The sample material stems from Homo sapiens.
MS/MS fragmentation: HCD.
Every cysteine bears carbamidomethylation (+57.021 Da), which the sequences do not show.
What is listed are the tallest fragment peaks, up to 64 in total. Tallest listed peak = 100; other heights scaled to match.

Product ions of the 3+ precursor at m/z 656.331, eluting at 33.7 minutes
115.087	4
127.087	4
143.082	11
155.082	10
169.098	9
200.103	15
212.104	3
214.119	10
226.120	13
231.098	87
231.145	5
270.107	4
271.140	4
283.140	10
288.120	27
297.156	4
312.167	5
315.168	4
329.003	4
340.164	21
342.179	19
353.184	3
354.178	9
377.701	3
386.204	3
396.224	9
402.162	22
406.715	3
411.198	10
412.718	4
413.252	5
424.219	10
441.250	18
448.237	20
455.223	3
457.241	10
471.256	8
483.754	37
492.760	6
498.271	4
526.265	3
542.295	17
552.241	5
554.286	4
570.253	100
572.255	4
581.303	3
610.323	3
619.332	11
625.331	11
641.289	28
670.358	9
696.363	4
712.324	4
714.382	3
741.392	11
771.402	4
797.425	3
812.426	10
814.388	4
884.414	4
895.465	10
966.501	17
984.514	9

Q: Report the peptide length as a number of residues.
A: 24 residues in total.

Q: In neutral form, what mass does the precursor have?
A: 1965.971 Da, i.e. (m/z − 1.00728) × 3.

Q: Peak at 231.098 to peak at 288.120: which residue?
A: The step is 57.022; glycine (G) has residue mass 57.021 and matches it.

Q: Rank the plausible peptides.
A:
1) AAAQVGTAAATAVATAAPAGGGPD (confidence 99%)

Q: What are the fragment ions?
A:
* 231.098 = y2 +PD
* 288.120 = y3 +G
* 402.162 = y5 +GG
* 570.253 = y7 +PA
* 641.289 = y8 +A
* 712.324 = y9 +A
* 884.414 = y11 +AT
* 143.082 = b2 +AA
* 214.119 = b3 +A
* 342.179 = b4 +Q
* 441.250 = b5 +V
* 498.271 = b6 +G
* 670.358 = b8 +TA
* 741.392 = b9 +A
* 812.426 = b10 +A
* 984.514 = b12 +TA
* 270.107 = y3-H2O
* 552.241 = y7-H2O
* 424.219 = b5-NH3
* 581.303 = b7-H2O
* 895.465 = b11-H2O
* 966.501 = b12-H2O
* 115.087 = a2
* 413.252 = a5
* 127.087 = int GP-CO
* 155.082 = int GP
* 169.098 = int AP
* 200.103 = int AQ
* 212.104 = int GGP
* 226.120 = int PAG
* 271.140 = int AAQ
* 283.140 = int PAGG
* 297.156 = int APAG
* 315.168 = int TAAA
* 340.164 = int PAGGG
* 386.204 = int QVGT

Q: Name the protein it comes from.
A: Terminal nucleotidyltransferase 5B (TENT5B, Q96A09), residues 14 to 37.

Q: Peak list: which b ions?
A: b2, b3, b4, b5, b6, b8, b9, b10 and b12.

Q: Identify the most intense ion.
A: Assignment for m/z 570.253: y7, i.e. the last 7 residues (PAGGGPD), charge 1+.